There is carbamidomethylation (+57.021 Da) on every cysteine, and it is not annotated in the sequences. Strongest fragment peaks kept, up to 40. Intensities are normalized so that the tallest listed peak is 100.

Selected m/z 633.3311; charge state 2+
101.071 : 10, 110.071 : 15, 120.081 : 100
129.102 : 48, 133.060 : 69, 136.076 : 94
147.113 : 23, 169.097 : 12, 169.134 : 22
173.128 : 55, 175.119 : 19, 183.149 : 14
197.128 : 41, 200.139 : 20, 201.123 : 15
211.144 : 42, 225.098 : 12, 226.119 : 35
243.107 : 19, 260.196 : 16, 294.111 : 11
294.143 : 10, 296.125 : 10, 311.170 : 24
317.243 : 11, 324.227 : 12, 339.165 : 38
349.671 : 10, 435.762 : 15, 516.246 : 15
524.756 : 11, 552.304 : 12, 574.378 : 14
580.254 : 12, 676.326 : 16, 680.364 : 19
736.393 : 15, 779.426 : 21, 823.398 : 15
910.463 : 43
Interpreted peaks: {"101.071": "a1", "129.102": "y1-H2O", "136.076": "imm(Y)", "147.113": "y1", "225.098": "b2-H2O", "243.107": "b2", "260.196": "y2", "339.165": "b3-NH3", "552.304": "y4", "680.364": "y5", "779.426": "y6", "910.463": "y7"}
Leading candidate: QNIMVQEYIK (confidence 0.99)
Modifications: none
Theoretical neutral mass: 1264.6486 Da
Bonds covered: 7 of 9
Neutral mass: 1264.648 Da
Order not fixed by the main ion series: Q1-N2, E7-Y8

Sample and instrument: The protease here was trypsin. Data acquired on Q Exactive.